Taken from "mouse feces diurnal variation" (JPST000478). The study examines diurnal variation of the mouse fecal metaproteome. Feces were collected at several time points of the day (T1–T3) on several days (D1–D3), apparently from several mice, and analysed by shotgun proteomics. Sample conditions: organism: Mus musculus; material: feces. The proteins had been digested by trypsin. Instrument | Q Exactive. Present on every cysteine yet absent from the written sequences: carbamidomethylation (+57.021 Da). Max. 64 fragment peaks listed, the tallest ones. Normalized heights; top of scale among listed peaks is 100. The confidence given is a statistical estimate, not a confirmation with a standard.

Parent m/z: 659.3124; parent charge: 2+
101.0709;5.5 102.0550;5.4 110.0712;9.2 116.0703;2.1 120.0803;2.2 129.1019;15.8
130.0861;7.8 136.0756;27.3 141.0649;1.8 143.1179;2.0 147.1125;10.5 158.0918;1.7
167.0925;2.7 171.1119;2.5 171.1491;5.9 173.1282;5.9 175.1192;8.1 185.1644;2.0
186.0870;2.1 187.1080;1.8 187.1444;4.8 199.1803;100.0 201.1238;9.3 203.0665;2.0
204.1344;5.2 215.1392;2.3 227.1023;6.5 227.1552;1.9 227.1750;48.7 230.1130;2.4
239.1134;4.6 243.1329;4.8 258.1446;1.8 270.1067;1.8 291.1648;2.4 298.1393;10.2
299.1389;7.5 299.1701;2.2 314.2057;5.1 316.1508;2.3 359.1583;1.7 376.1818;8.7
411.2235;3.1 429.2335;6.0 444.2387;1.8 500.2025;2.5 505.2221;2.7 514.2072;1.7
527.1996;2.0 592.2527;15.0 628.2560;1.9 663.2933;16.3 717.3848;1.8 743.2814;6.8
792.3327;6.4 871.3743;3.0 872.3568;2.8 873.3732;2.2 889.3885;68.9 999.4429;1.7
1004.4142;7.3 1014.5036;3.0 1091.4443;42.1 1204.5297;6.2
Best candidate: ILSDPEASENDK
Certainty: 99%
Alternative assignments: none found
Elemental formula: C54H88N14O24 | Calculated mass: 1316.6096 Da | Mass error: +0.5 ppm | Intensity explained: 75% | Bonds covered: 10 of 11 | Observed mass: 1316.610 Da
Peaks accounted for:
| m/z | ion |
|---|---|
| 102.0550 | immonium E |
| 129.1019 | y(1)-H2O |
| 130.0861 | y(1)-NH3 |
| 147.1125 | y(1) |
| 173.1282 | internal LS-CO |
| 199.1803 | a(2) |
| 201.1238 | internal LS |
| 203.0665 | internal SD |
| 227.1023 | internal PE |
| 227.1750 | b(2) |
| 298.1393 | internal PEA |
| 314.2057 | b(3) |
| 316.1508 | internal LSD |
| 359.1583 | y(3)-NH3 |
| 376.1818 | y(3) |
| 411.2235 | b(4)-H2O |
| 429.2335 | b(4) |
| 505.2221 | y(4) |
| 592.2527 | y(5) |
| 628.2560 | internal PEASEN |
| 663.2933 | y(6) |
| 792.3327 | y(7) |
| 871.3743 | y(8)-H2O |
| 872.3568 | y(8)-NH3 |
| 889.3885 | y(8) |
| 1004.4142 | y(9) |
| 1091.4443 | y(10) |
| 1204.5297 | y(11) |